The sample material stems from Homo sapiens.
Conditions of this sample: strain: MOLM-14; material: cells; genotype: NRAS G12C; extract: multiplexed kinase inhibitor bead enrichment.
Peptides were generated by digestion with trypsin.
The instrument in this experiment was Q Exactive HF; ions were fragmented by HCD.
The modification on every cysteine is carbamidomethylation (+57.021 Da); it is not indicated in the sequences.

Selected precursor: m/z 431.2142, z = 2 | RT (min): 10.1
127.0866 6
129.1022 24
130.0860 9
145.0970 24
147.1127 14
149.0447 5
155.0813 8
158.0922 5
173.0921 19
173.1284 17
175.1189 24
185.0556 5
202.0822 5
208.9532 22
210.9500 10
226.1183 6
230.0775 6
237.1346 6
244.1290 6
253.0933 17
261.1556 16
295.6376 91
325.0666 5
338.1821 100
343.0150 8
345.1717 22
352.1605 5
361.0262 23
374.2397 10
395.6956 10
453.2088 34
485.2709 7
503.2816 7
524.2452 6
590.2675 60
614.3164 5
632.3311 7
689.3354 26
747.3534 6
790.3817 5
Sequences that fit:
- ATVHDYR | very high
Modifications: none
Calculated mass: 860.4141 Da
Precursor mass error: -0.3 ppm
Share of listed intensity explained: 67%
Bonds covered: 6 of 6
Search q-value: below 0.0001
Precursor neutral mass: 860.414 Da
Order taken from the database: none
Interpreted peaks: 145.0970 -> a2, 155.0813 -> b2-H2O, 158.0922 -> y1-NH3, 173.0921 -> b2, 175.1189 -> y1, 237.1346 -> int(VH), 253.0933 -> int(HD), 295.6376 -> y4++, 338.1821 -> y2, 345.1717 -> y5++, 352.1605 -> int(VHD), 395.6956 -> y6++, 453.2088 -> y3, 524.2452 -> b5, 590.2675 -> y4, 689.3354 -> y5, 790.3817 -> y6